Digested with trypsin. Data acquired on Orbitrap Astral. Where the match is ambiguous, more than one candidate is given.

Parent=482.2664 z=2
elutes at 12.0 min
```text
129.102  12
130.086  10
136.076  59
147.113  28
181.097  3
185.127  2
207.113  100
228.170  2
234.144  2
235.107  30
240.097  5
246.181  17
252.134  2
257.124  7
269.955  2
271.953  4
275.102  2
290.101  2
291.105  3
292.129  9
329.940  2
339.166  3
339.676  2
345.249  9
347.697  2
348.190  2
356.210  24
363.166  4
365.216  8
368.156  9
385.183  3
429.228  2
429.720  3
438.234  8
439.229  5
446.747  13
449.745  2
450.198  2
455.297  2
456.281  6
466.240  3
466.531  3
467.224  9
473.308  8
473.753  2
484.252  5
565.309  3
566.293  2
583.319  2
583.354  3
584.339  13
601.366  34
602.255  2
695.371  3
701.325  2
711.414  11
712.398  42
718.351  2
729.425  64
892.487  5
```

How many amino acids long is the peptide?
8 residues in total.

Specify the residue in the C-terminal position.
K, that is, lysine.

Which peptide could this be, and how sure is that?
AYQQQVVK
P(correct): 0.99

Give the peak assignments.
207.113 a2+, 729.425 y6+, 136.076 imm(Y), 712.398 y6-NH3+, 601.366 y5+, 235.107 b2+, 147.113 y1+, 246.181 y2+, 446.747 y7++, 584.339 y5-NH3+, 129.102 y1-H2O+, 130.086 y1-NH3+, 345.249 y3+, 292.129 internal YQ, 473.308 y4+, 365.216 y6++, 438.234 y7-NH3++, 257.124 internal QQ, 456.281 y4-NH3+, 484.252 internal QQQV, 892.487 y7+, 363.166 b3+, 385.183 internal QQQ, 455.297 y4-H2O+, 473.753 parent-NH3++, 718.351 b6+, 228.170 y2-H2O+, 701.325 b6-NH3+, 602.255 b5-NH3+

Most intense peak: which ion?
You are looking at a2+ at m/z 207.113, which corresponds to the first 2 residues (AY), charge 1+, minus CO.